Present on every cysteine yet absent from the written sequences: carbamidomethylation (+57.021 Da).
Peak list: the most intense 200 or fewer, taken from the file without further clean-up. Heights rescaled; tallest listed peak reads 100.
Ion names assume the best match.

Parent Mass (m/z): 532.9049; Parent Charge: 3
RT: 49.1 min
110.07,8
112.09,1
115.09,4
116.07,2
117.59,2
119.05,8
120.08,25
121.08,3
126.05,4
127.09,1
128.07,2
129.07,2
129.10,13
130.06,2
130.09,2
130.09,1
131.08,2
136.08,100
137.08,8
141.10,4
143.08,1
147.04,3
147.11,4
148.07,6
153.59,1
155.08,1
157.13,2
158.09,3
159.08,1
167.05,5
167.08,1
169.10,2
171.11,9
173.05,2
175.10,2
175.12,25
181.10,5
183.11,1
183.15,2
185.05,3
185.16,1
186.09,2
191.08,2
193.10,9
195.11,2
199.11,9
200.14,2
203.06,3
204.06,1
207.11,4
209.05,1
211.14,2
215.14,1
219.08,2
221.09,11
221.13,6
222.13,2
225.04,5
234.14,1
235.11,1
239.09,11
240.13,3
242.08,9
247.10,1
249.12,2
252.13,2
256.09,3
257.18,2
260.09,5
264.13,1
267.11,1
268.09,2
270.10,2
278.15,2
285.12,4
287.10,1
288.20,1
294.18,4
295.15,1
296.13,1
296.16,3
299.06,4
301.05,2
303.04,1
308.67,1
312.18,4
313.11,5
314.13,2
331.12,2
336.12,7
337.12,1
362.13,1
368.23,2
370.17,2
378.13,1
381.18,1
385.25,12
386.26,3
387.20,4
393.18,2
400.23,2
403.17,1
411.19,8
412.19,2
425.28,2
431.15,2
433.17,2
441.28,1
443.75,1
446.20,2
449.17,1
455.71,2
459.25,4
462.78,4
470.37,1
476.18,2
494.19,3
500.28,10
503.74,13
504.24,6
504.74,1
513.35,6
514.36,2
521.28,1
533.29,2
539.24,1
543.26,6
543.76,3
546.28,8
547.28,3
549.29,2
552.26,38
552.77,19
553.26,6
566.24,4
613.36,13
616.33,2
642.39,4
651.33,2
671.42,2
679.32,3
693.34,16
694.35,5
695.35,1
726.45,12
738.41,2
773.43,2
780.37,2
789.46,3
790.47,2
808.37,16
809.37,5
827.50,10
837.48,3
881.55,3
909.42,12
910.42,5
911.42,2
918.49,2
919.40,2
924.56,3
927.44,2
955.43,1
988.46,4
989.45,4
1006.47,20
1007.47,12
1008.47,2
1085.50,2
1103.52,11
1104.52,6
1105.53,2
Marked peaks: Y immonium (136.08), y9^2 (552.26), y1 (175.12), F immonium (120.08), y8 (1006.47), y9^2 isotope (552.77), y5 (693.34), y6 (808.37), y8^2 (503.74), y7 (909.42), y8 isotope (1007.47), b2 (221.09), y9 (1103.52), int(PT) (199.11), int(PT-28) (171.11), int(GDS-18) (242.08), a2 (193.10), y4 (546.28), H immonium (110.07), int(PPTD) (411.19), Y immonium isotope (137.08), b3 (336.12), y8^2 isotope (504.24), y9 isotope (1104.52), y9^2 2nd isotope (553.26), y9-18^2 (543.26), int(PT-18) (181.10), int(GDS) (260.09), y6 isotope (809.37), y7 isotope (910.42), y5 isotope (694.35), int(AP-28) (141.10), y8-17 (989.45), int(FS-28) (207.11), y3 (459.25), y8-18 (988.46), F immonium isotope (121.08), y9-18^2 isotope (543.76), int(DS-18) (185.05), b5 (494.19), int(DS) (203.06), y1-17 (158.09), y4 isotope (547.28), int(PPT) (296.16), int(AP) (169.10), y9-18 (1085.50), int(PTD) (314.13), b5-18 (476.18), int(GD) (173.05), int(PP) (195.11), y7 2nd isotope (911.42), y7-18^2 (446.20), int(PPT-18) (278.15), int(GDSA) (331.12), int(SA-28) (131.08), y9 2nd isotope (1105.53), int(PPTD) isotope (412.19), int(PTD-18) (296.13), int(FS) (235.11), R-17 immonium (112.09), b3 isotope (337.12), y2-17 (295.15), y5 2nd isotope (695.35), y8^2 2nd isotope (504.74), int(SA) (159.08)
Proposed peptide: YGDSAPPTDFSFHR
Confidence: 0.99
Lower-ranked matches: n/a
Mods: none; Chemical formula: C72H97N19O23; Mass error: -4.8 ppm; Share of listed intensity explained: 62%; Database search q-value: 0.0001

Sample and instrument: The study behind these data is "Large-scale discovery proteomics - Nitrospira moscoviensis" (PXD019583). Derived from Nitrospira moscoviensis. Recorded for this sample: run type: fraction series; strain: M-1; genome: NZ_CP011801.1; material: cells; medium: NOB mineral salts medium with nitrite; setting: membrane bioreactor, steady state; extract: soluble protein fraction, high pH reversed-phase fractionated; fraction: high pH fraction 4. Proteolytic enzyme: trypsin. What were the spectra measured on? Q Exactive.